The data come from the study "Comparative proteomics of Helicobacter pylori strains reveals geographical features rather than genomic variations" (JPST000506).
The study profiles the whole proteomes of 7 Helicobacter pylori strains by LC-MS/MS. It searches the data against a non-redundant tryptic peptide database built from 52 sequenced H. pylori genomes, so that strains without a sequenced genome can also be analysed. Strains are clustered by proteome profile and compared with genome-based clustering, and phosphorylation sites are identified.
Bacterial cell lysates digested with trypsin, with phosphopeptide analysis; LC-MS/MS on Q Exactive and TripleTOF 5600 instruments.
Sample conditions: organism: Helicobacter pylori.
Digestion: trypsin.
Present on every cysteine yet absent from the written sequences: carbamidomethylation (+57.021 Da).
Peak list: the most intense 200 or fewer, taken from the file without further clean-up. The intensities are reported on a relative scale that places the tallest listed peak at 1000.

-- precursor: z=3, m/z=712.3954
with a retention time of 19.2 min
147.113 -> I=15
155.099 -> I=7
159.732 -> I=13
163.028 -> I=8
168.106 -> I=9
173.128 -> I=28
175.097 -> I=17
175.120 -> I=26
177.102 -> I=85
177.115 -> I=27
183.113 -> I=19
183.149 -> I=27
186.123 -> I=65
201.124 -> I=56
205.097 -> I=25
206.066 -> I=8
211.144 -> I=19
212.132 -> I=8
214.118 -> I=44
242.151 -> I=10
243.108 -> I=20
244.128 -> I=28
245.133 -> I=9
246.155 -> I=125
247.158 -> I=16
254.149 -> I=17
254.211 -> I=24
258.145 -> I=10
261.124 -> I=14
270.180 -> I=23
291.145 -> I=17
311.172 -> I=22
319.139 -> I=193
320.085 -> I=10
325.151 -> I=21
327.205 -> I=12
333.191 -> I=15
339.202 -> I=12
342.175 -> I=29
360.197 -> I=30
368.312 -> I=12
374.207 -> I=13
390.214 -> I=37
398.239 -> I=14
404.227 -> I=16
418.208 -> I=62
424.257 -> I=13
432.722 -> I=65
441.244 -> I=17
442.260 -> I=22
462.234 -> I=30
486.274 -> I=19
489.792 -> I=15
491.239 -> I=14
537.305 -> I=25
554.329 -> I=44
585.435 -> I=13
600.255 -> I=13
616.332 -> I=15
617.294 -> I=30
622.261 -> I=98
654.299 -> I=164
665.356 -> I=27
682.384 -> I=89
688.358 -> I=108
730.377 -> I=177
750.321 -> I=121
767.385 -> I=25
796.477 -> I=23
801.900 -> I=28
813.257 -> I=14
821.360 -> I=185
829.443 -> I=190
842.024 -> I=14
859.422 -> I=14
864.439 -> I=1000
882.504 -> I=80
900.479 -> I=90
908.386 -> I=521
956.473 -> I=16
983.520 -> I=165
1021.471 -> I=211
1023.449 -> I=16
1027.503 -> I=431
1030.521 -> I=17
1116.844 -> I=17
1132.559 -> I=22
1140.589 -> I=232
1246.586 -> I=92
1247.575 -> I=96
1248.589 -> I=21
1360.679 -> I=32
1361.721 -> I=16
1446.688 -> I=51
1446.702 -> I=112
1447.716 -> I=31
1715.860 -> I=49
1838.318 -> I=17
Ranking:
- QNVVLGALSIIYPLYMGGAR	50%
- QNVVIGALSIIYPLYMGGAR	50%
Neutral mass: 2134.164 Da
Explained peaks (best match):
int. LS-CO: 173.128
y1: 175.120
int. LS-H2O: 183.113
int. PL-CO: 183.149
int. NV-CO: 186.123
int. LS: 201.124
int. PL: 211.144
int. NV: 214.118
int. LGA: 242.151
b2: 243.108
y2: 246.155
y2 isotope: 247.158
int. YP: 261.124
int. VLG: 270.180
y6-NH3²⁺: 319.139
b3-NH3: 325.151
b3: 342.175
y4: 360.197
int. IYP: 374.207
y8²⁺: 432.722
b4: 441.244
y5: 491.239
b5-NH3: 537.305
b5: 554.329
y6: 654.299
b7-NH3: 665.356
b7: 682.384
y7: 767.385
y8: 864.439
b9: 882.504
y9: 1027.503
y10: 1140.589